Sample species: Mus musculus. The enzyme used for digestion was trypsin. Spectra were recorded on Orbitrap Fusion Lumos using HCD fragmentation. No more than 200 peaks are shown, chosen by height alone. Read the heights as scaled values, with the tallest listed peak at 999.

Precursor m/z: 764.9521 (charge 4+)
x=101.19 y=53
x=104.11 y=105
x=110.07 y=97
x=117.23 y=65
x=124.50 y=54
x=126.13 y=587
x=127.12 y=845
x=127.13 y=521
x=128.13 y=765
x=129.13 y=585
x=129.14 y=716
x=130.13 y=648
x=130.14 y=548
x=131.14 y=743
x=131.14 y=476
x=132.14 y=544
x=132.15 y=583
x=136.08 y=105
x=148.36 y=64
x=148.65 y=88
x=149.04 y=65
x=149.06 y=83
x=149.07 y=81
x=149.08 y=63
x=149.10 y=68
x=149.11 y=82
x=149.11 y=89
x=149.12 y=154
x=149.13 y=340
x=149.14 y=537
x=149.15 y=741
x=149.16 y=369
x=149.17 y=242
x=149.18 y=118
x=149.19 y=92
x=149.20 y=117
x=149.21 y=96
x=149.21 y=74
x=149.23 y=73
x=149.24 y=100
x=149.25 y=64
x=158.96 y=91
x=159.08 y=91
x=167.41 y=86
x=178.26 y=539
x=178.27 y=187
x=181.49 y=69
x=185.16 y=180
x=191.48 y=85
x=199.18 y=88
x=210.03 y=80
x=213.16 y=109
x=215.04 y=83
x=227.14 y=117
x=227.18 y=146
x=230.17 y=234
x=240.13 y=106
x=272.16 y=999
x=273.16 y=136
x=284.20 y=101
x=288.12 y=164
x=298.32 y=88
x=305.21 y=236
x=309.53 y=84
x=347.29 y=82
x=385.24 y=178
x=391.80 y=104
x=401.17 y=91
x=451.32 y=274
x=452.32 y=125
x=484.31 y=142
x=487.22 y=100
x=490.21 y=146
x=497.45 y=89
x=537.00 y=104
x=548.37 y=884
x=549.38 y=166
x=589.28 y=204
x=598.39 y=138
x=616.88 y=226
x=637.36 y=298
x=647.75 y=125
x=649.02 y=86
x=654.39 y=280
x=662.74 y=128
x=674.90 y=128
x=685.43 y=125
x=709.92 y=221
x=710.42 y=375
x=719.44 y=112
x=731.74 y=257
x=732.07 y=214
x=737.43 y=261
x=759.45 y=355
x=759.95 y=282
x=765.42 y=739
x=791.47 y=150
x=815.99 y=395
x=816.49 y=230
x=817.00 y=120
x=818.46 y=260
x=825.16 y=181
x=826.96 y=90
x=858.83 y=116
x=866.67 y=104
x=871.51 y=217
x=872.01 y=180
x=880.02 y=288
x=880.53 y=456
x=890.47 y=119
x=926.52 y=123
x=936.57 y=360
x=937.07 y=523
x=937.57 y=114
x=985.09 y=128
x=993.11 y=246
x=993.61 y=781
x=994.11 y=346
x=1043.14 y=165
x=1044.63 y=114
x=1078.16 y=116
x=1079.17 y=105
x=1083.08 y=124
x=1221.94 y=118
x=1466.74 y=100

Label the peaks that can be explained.
451.32 y1 +K[TMTpro]
548.37 y2 +P
685.43 y3 +H
616.88 y5^2+ +K[TMTpro]D
709.92 y7^2+ +AD
759.45 y8^2+ +V
815.99 y9^2+ +L
880.02 y10^2+ +Q
936.57 y11^2+ +L
993.11 y12^2+ +L
1078.16 y14^2+ +AV
159.08 b2 +TG
272.16 b3 +I
385.24 b4 +I
484.31 b5 +V
871.51 y10-17^2+
284.20 internal GII
288.12 internal SEA
110.07 Imm-H
305.21 cleaved tag
126.13 reporter
127.12 reporter
127.13 reporter
128.13 reporter
129.13 reporter
129.14 reporter
130.13 reporter
130.14 reporter
131.14 reporter
131.14 reporter
132.14 reporter
132.15 reporter
273.16 b3 M+1
452.32 y1 M+1
549.38 y2 M+1
710.42 y7^2+ M+1
759.95 y8^2+ M+1
816.49 y9^2+ M+1
817.00 y9^2+ M+2
872.01 y10-17^2+ M+1
880.53 y10^2+ M+1
937.07 y11^2+ M+1
937.57 y11^2+ M+2

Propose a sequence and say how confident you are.
TGIIVTTSEAVLLQLVADK[TMTpro]DHPK[TMTpro] - confident, 99%

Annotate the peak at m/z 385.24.
The peak at m/z 385.24 is b4: the first 4 residues (TGII), charge 1+.